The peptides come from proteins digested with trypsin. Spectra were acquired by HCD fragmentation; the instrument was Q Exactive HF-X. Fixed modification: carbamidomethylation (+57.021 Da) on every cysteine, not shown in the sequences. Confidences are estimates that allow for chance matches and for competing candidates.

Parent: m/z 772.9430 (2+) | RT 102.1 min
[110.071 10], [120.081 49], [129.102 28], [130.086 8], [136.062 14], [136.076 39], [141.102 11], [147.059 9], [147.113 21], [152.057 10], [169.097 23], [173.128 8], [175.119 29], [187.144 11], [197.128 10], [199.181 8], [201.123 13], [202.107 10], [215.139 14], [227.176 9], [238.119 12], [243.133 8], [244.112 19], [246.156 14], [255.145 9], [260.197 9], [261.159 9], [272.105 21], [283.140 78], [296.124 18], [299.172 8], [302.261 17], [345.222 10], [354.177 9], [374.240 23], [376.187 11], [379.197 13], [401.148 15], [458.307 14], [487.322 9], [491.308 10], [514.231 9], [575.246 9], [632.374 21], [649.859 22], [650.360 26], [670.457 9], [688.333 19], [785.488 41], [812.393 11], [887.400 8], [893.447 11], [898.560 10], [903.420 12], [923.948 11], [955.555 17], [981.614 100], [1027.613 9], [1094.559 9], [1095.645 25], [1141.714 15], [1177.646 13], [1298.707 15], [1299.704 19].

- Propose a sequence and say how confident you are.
  - (pyro)-QVAPANPVDLVLVAR, probability 99%

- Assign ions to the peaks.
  [(175.119, "y1"), (246.156, "y2"), (283.140, "internal PAN"), (345.222, "y3"), (354.177, "internal APAN"), (379.197, "b4"), (458.307, "y4"), (491.308, "y9++"), (632.374, "y12++"), (670.457, "y6"), (785.488, "y7"), (981.614, "y9"), (1095.645, "y10")]

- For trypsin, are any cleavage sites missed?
  None were missed.

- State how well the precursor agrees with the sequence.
  The computed m/z is 772.9434; the error is therefore -0.5 ppm.

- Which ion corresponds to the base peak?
  m/z 981.614 is labelled y9, which refers to the last 9 residues (PVDLVLVAR), charge 1+.